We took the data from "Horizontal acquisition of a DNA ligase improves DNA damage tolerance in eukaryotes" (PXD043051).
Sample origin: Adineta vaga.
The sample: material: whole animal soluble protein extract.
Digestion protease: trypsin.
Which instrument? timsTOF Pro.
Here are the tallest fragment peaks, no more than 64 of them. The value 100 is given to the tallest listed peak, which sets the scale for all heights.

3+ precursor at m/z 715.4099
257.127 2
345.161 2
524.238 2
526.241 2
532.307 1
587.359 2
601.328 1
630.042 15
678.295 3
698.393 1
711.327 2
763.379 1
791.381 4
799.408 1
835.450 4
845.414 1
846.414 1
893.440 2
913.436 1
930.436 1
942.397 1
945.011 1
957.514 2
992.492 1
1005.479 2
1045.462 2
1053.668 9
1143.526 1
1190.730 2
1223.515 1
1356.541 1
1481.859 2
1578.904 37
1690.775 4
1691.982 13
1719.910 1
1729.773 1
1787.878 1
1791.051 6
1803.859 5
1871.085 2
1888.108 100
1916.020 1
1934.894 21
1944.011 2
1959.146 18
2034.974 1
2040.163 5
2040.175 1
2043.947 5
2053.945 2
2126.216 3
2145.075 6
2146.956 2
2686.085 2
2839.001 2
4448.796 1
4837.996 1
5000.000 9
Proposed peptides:
1. NAAPVLPQYHPTLLLELVR - 90%
Modified residues: none; Precursor mass error: -3.5 ppm; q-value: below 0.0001; Precursor neutral mass: 2143.208 Da; Residues the ladder does not order: N1-A2, Q8-Y9, P11-R19
Interpreted peaks: 1888.108 [y16] | 1578.904 [y13] | 1959.146 [y17] | 630.042 [y16^3] | 1691.982 [y14] | 1053.668 [y9] | 1791.051 [y15] | 1190.730 [y10] | 257.127 [b3] | 1871.085 [y16-17] | 526.241 [int PQYH] | 587.359 [y10-17^2] | 1481.859 [y12] | 698.393 [int PVLPQY]